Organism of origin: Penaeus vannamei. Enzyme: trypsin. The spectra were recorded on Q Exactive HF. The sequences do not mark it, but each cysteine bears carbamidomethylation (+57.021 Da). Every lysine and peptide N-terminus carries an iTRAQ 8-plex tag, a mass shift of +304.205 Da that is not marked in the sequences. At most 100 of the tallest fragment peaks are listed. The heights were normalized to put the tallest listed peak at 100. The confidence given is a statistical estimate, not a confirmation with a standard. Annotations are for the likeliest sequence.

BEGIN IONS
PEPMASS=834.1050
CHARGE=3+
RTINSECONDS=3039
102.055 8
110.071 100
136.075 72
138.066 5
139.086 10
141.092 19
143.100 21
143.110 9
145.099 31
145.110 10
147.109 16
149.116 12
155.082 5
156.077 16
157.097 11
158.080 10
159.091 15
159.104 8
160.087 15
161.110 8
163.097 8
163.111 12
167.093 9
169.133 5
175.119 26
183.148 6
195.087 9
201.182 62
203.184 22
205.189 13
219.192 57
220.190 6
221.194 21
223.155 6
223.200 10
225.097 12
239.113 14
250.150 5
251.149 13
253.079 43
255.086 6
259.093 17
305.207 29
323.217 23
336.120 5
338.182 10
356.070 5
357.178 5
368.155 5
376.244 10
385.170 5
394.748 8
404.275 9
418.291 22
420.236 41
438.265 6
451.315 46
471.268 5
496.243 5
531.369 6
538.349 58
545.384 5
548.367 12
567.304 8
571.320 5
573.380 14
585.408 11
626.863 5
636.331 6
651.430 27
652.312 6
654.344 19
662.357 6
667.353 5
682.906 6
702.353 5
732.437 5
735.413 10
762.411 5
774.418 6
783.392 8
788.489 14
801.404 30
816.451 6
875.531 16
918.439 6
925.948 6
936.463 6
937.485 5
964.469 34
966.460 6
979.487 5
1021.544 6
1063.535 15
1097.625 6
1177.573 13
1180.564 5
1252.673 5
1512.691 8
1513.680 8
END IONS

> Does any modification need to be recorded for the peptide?
No reportable modification.

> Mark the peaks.
451.315 y1, 538.349 y2, 651.430 y3, 788.489 y4, 394.748 y4 2+, 875.531 y5, 438.265 y5 2+, 662.357 y9 2+, 420.236 b1, 567.304 b2, 654.344 b3, 801.404 b4, 964.469 b5, 1063.535 b6, 1177.573 b7, 1512.691 b10, 636.331 b3-H2O, 783.392 b4-H2O, 336.120 internal YGD, 338.182 internal LSH, 110.071 imm. H, 136.075 imm. Y

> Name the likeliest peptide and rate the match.
#1 DFSFYVNYGDLSHLSK (almost certain, 99%)

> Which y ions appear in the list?
y1, y2, y3, y4, y5 and y9.

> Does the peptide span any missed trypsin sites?
None were missed.

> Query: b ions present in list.
b1, b2, b3, b4, b5, b6, b7 and b10.

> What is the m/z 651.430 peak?
At m/z 651.430 the ion is y3, which denotes the last 3 residues (LSK), charge 1+.